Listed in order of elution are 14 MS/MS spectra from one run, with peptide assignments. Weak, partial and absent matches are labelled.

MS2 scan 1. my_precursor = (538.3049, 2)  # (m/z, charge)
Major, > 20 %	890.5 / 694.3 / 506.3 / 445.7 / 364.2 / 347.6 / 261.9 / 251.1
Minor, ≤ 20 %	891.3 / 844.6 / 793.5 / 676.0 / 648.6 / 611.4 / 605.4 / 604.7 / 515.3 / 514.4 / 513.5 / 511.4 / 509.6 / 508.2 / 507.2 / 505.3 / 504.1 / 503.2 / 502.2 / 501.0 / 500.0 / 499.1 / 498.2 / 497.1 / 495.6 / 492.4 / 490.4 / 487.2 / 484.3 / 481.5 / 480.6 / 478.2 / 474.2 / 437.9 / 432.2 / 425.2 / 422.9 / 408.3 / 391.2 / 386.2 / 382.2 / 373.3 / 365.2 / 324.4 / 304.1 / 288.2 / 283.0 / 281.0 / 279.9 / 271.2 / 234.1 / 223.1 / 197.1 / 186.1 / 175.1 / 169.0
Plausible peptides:
1) GKPVPIHGS(+27.99)R - very likely
Theoretical neutral mass: 1074.5934 Da
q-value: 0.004
Annotation: b2-NH3 (169.0), y1 (175.1), b2 (186.1), y6²⁺ (347.6), b4-H2O (364.2), b4 (382.2), y8²⁺ (445.7), y4 (484.3), y6 (694.3), y7 (793.5), y8 (890.5), y8 isotope (891.3)

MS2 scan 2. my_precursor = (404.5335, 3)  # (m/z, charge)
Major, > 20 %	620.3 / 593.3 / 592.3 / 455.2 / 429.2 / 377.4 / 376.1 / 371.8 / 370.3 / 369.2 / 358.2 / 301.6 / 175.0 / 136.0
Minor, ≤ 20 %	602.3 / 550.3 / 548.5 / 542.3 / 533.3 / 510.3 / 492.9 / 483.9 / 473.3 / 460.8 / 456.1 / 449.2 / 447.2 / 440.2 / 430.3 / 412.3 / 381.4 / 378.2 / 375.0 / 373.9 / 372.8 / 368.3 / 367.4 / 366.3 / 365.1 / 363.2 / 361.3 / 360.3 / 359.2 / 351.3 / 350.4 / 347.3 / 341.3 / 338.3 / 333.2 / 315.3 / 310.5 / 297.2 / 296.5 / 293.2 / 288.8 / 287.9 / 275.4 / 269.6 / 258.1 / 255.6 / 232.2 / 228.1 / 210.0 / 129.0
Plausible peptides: no peptide assigned

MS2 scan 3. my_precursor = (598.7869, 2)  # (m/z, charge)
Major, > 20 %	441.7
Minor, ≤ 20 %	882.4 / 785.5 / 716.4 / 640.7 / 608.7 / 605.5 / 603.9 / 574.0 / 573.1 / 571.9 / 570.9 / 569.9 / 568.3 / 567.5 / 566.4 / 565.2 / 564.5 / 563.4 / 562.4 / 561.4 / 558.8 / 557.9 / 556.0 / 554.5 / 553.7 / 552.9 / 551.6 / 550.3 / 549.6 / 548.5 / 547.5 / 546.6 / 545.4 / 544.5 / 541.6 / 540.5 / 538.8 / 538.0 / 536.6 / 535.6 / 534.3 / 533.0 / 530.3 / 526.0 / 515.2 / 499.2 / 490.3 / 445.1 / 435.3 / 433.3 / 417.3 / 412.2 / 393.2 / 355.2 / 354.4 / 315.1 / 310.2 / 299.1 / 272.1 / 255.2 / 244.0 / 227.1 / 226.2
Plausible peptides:
1) AGADPPDQK(+27.99)NR - likely
Annotation: y2-NH3 (272.1), b4 (315.1), y7²⁺ (441.7), y3 (445.1), y8²⁺ (499.2), y10²⁺ (563.4), y4 (573.1), y4 isotope (574.0), y6 (785.5), y7 (882.4)

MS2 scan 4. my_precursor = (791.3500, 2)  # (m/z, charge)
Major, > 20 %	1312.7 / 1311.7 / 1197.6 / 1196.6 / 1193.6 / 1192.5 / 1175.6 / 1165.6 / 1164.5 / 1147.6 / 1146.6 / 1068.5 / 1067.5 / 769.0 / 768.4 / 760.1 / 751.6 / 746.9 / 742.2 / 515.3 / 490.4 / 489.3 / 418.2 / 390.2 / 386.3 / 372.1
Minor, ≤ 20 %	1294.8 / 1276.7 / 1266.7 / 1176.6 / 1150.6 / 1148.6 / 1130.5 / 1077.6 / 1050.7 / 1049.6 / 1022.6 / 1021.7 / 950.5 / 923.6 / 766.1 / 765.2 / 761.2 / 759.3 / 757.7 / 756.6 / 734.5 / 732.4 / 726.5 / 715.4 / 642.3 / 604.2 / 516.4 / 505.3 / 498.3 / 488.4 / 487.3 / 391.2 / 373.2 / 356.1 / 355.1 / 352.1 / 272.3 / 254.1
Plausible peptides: not identified

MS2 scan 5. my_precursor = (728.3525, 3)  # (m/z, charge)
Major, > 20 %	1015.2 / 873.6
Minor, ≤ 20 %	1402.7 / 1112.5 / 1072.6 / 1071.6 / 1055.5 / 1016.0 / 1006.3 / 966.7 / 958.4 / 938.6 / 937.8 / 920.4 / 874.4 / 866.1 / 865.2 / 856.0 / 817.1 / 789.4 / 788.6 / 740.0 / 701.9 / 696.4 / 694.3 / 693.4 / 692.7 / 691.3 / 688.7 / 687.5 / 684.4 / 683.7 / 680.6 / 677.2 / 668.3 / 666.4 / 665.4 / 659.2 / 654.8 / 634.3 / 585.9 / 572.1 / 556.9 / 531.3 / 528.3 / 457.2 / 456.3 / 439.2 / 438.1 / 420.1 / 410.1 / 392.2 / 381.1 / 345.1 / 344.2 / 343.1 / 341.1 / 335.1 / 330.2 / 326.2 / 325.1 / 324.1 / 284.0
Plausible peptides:
1) GPPGEP(+15.99)GPP(+15.99)GPVGPP(+15.99)GEKGEP(+15.99)GR - likely
Annotation: y3 (345.1), b5 (438.1), b5 isotope (439.2), y10²⁺ (528.3), y11²⁺ (556.9), y6 (659.2), y15²⁺ (740.0), y16²⁺ (788.6), y17²⁺ (817.1), y18²⁺ (873.6), y20²⁺ (966.7), y21²⁺ (1015.2)

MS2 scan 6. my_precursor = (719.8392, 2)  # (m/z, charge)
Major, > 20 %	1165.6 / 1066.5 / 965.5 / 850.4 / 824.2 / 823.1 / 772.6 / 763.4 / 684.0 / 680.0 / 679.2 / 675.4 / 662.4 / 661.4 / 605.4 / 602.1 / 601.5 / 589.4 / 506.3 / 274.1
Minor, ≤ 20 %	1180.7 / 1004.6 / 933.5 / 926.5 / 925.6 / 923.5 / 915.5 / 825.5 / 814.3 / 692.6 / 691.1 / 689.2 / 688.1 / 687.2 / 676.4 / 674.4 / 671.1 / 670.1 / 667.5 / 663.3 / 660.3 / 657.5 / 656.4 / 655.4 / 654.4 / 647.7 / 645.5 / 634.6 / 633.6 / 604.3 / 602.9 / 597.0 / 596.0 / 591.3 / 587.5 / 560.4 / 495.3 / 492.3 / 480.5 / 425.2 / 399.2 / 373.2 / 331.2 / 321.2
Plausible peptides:
1) IC(+57.02)VTDSTGVANC(+71.04)K - likely
Annotation: b2 (274.1), y2 (321.2), b3 (373.2), y4 (506.3), b5 (589.4), y5 (605.4), y6 (662.4), y6 isotope (663.3), y7 (763.4), y8 (850.4), b9-H2O (915.5), b9 (933.5), y9 (965.5), b10 (1004.6), y10 (1066.5), y11 (1165.6)

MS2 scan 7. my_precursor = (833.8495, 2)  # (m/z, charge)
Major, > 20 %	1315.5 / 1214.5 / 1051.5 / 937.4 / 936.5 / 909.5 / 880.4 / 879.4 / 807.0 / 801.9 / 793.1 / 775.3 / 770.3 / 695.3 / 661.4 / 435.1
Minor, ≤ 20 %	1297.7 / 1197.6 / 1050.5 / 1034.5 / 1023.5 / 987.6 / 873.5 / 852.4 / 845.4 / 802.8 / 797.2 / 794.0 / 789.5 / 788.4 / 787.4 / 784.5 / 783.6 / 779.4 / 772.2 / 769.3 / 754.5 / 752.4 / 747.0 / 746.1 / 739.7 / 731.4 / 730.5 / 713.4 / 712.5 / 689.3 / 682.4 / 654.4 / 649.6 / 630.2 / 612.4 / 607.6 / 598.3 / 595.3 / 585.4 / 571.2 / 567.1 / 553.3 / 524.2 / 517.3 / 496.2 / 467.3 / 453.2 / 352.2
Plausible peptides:
1) MGYTYNGPTSAM(+15.99)SS(+27.99)R - toss-up
2) MGYTYNGPTSAM(+15.99)S(+27.99)SR - long shot
3) MGYTYNGPTS(+27.99)AM(+15.99)SSR - long shot
4) MGYTYNGPT(+27.99)SAM(+15.99)SSR - long shot
Annotation (top candidate): b3 (352.2), b4-H2O (435.1), b4 (453.2), y4 (524.2), y5 (595.3), b5-H2O (598.3), y6 (682.4), b7-H2O (769.3), b7-NH3 (770.3), b7 (787.4), y8 (880.4), y9 (937.4), y10-NH3 (1034.5), y10 (1051.5), y11 (1214.5), y12 (1315.5)

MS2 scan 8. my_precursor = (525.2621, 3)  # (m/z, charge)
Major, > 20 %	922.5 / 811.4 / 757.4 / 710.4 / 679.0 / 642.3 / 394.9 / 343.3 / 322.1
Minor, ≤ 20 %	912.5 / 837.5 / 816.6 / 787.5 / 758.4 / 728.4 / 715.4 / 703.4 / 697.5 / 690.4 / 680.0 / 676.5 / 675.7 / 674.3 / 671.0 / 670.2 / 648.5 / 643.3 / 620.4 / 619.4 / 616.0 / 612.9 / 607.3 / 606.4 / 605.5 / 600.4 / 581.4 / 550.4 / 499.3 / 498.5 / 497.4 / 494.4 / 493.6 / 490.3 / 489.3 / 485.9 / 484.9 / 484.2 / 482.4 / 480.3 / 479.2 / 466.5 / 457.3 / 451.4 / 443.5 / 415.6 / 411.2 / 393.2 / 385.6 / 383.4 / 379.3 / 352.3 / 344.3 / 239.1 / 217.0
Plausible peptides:
1) TDFKNPIDQGNPAR at M+1 - likely
2) TDFKNPIDQ(+0.98)GNPAR - long shot
Annotation (top candidate): b2 (217.0), y6²⁺ (322.1), y3 (343.3), b6²⁺ (352.3), y7²⁺ (379.3), y4 (457.3), b8²⁺ (466.5), y9²⁺ (484.2), y11²⁺ (605.5), b5 (606.4), b5 isotope (607.3), b11²⁺ (616.0), y6 (642.3), y12²⁺ (679.0), b6 (703.4), y7 (757.4), y7 isotope (758.4), b7 (816.6)

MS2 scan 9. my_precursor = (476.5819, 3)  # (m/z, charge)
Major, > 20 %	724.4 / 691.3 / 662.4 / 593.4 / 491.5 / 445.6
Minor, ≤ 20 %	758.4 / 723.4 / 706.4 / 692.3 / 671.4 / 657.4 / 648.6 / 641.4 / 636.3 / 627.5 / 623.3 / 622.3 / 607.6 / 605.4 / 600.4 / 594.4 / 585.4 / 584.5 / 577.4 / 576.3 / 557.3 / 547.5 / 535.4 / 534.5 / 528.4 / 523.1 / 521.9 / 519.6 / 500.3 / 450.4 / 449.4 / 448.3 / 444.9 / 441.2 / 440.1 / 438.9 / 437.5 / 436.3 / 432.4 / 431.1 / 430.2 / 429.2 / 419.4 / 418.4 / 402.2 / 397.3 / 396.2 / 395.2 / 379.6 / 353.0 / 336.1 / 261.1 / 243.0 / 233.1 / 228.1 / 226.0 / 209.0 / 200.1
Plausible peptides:
1) NQWQLSADD(-18.01)LKK - toss-up
2) NQWQLSAD(-18.01)DLKK - toss-up
Annotation (top candidate): y7²⁺ or b6²⁺ (379.6), b3 (429.2), y8²⁺ (436.3), y9²⁺ (500.3), b4 (557.3), y10-H2O²⁺ (584.5), y10²⁺ (593.4), y5 (600.4), b11²⁺ (641.4), y11²⁺ (657.4), y6 (671.4), y7 (758.4)

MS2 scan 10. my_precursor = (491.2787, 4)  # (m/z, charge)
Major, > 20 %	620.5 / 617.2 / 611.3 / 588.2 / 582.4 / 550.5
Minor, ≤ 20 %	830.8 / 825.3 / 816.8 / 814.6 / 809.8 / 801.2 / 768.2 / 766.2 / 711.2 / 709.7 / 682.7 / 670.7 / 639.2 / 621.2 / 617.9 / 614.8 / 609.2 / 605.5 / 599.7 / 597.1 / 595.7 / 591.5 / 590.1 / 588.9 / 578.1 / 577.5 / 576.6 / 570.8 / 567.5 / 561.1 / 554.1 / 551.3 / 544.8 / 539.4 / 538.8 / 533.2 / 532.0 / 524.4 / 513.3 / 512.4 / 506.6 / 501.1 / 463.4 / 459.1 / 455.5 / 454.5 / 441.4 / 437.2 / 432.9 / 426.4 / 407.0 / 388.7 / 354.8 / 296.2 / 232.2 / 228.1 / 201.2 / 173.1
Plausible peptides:
1) LSLNNGSITHLVIRPN(+0.98)GR - very likely
Theoretical neutral mass: 1961.0807 Da
Annotation: a2 (173.1), b2 (201.2), y2 (232.2), b3-H2O (296.2), y8²⁺ (463.4), y14³⁺ (512.4), y9²⁺ (532.0), y15³⁺ (550.5), y10²⁺ (582.4), y16³⁺ (588.2), y17³⁺ (617.2), y11²⁺ (639.2), y13²⁺ (711.2), y14²⁺ (768.2)

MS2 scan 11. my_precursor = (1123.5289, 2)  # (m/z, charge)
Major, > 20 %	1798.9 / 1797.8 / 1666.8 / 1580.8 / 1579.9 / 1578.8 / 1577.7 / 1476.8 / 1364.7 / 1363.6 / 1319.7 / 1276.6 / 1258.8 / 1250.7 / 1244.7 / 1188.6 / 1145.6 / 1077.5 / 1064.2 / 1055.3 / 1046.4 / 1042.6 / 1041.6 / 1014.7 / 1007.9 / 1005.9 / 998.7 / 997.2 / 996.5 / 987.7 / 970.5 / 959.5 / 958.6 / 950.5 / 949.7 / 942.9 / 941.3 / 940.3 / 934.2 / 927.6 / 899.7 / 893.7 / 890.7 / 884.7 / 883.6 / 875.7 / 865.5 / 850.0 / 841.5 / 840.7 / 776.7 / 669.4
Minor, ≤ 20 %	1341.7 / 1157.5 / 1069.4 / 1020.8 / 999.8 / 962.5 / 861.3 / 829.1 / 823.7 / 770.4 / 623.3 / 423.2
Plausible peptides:
1) IESPLETLSAQN(+0.98)HSASMTEVT - very likely
2) IESPLETLSAQ(+0.98)NHSASMTEVT - long shot
Theoretical neutral mass: 2245.0420 Da
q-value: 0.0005
Annotation (top candidate): b6 (669.4), b7 (770.4), b8-H2O (865.5), b8 (883.6), y9 (962.5), b9 (970.5), b19²⁺ (1014.7), b10 (1041.6), b10 isotope (1042.6), b20²⁺ (1064.2), y10 (1077.5), y11-NH3 (1188.6), y12 (1276.6), y13 (1363.6), y13 isotope (1364.7), y14 (1476.8), y15 (1577.7), y15 isotope (1578.8), b15 (1579.9), b15 isotope (1580.8), b16 (1666.8), b17 (1797.8), b17 isotope (1798.9)

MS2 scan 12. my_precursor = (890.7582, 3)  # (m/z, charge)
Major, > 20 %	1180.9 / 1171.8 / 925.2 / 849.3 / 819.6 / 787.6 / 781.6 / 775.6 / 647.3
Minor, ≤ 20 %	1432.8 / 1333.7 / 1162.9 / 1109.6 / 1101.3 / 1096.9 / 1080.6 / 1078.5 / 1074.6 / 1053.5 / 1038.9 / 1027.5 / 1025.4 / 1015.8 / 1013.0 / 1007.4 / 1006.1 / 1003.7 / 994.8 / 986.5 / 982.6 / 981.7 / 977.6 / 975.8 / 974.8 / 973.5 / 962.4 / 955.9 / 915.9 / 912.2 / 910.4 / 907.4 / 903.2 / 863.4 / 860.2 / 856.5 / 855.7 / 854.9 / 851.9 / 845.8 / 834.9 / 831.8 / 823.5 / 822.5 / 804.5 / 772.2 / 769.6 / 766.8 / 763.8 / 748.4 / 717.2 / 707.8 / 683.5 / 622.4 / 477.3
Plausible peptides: unidentified

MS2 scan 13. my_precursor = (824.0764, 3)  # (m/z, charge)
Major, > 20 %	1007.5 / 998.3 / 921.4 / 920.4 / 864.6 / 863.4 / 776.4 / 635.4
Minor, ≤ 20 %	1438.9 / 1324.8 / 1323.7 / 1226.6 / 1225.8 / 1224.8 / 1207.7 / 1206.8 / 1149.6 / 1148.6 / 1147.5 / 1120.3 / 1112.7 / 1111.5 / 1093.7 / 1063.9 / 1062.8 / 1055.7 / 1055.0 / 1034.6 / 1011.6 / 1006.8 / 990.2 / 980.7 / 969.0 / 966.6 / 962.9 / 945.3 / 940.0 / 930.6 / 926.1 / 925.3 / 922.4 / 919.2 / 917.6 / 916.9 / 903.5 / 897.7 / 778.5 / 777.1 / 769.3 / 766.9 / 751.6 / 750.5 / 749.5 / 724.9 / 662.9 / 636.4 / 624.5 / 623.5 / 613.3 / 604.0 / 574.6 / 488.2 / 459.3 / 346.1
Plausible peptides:
1) TMIIYFDQVLVNIGNNFD(-18.01)SER - long shot
2) TMIIYFDQVLVNIGNNFDSE(-18.01)R - long shot
3) TMIIYFDQVLVNIGNNFDS(-18.01)ER - long shot
Annotation (top candidate): b3 (346.1), b4 (459.3), y4 (488.2), y10²⁺ (574.6), b10-H2O²⁺ (604.0), b10²⁺ (613.3), y5 (635.4), y5 isotope (636.4), y6 (749.5), b13-H2O²⁺ (766.9), b6 (769.3), y7 (863.4), y8 (920.4), y8 isotope (921.4), y16²⁺ (925.3), y17²⁺ (1006.8), b9 (1111.5), y10 (1147.5), b20²⁺ (1148.6), b10 (1224.8), b11 (1323.7), b11 isotope (1324.8)

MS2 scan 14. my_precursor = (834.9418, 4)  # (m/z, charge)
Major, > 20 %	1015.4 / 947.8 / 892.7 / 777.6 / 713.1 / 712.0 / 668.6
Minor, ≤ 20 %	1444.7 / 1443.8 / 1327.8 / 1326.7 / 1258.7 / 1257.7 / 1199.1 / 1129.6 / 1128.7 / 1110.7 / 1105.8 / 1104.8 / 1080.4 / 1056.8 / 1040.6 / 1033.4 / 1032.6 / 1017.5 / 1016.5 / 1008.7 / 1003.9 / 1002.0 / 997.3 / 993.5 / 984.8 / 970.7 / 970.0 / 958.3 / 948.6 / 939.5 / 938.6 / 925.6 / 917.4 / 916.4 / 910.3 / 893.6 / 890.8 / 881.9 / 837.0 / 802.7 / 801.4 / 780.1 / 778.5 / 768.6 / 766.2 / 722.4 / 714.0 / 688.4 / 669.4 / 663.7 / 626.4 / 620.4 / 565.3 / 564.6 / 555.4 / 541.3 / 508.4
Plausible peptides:
1) (+27.99)-RNELFLDVLESVNLLMSPQGQVLSAHVSGR - likely
Annotation: b4 (541.3), y5 (555.4), y6 (626.4), y13²⁺ (668.6), b5 (688.4), y14²⁺ (712.0), y15²⁺ (777.6), b6 (801.4), y17²⁺ (890.8), b15²⁺ (892.7), b7 (916.4), b7 isotope (917.4), y9 (925.6), y18²⁺ (947.8), b8 (1015.4), b8 isotope (1016.5), y20²⁺ (1040.6), b9 (1128.7), b10 (1257.7), b10 isotope (1258.7), b11-H2O (1326.7), b11-H2O isotope (1327.8), b12 (1443.8)

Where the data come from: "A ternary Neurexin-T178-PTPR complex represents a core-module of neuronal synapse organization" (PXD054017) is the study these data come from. Organisms in this study: Mus musculus and Rattus norvegicus. Recorded for this sample: material: brain membrane fraction; treatment: affinity purification with anti-NRX1-3; method: Orbitrap Elite, CID top10. Protease used: trypsin. The experiment used CID for fragmentation. Low-resolution MS/MS; allow 0.5 m/z on fragment masses.